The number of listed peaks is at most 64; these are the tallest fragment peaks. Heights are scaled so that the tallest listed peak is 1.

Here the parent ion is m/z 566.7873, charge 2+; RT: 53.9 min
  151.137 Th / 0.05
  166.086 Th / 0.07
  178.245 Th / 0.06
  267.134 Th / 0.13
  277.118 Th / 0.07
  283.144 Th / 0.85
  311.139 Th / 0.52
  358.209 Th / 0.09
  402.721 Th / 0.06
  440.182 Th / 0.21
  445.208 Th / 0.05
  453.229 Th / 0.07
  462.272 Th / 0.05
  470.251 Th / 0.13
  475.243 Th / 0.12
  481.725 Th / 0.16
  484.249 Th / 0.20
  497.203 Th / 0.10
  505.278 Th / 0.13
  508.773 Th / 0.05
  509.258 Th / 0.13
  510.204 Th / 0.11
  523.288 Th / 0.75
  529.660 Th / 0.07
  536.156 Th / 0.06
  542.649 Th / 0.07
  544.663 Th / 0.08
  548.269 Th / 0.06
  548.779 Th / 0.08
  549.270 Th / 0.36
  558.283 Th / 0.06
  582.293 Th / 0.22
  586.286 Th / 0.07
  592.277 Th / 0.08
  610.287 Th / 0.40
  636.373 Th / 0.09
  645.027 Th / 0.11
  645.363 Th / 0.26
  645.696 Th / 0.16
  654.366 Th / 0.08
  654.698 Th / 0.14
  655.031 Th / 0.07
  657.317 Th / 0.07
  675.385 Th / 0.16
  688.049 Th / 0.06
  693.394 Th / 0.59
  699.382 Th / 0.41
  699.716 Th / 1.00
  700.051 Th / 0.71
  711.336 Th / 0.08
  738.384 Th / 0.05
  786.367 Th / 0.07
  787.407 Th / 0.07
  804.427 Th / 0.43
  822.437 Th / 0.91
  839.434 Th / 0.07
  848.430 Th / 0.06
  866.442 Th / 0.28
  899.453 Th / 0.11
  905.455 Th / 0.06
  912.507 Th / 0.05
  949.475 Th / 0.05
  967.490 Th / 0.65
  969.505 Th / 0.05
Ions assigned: y1 = 166.086; y2 = 267.134; internal-FE = 277.118; a2 = 283.144; b2 = 311.139; internal-KQT = 358.209; b3 = 440.182; b8-18^2 = 475.243; b8^2 = 484.249; b4 = 497.203; y4-18 = 505.278; y4 = 523.288; a5 = 582.293; b5-18 = 592.277; b5 = 610.287; y5 = 636.373; y6-18 = 675.385; y6 = 693.394; b6 = 738.384; y7-18 = 804.427; y7 = 822.437; b7-18 = 848.430; b7 = 866.442; b8-18 = 949.475; b8 = 967.490; y8 = 969.505
Peptide: YFEGIKQTF
Confidence: 99%
Modifications: none | Elemental formula: C55H77N11O15 | Precursor error: -0.0 ppm | Backbone bonds with an ion: 8 of 8 | Source protein: Activator of 90 kDa heat shock protein ATPase homolog 1 (AHSA1, O95433) | Protein positions: 323-331 | Observed mass: 1131.560 Da
Further peaks fit a co-eluting peptide: AYLEAYKEF (2+), giving b5 = 548.269; y4 = 586.286; b6 = 711.336; y6 = 786.367; b7 = 839.434; y7 = 899.453

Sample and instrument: organism=Homo sapiens. Experimental condition: material: CD34-enriched hematopoietic progenitor cells from mobilized blood; clinical group: benign (no hematological malignancy); extract: HLA class I peptides (W6/32 immunoaffinity); method: nano-LC-MS/MS, Orbitrap Fusion Lumos, CID, positive. No digest: the peptides were measured without adding a protease. Fragmentation mode: CID.